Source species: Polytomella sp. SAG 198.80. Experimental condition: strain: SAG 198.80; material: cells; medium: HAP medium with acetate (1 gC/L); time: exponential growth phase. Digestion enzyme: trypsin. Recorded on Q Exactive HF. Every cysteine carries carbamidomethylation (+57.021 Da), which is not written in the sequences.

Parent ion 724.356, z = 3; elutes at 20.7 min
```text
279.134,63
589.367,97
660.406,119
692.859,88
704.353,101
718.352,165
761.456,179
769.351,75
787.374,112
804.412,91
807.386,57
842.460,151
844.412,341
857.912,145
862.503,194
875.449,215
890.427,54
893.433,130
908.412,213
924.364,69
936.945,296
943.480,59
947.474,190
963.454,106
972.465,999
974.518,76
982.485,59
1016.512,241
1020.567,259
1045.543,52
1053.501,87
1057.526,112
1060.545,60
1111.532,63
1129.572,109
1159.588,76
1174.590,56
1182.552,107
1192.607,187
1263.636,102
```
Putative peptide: no confident match
Measured neutral mass: 2170.046 Da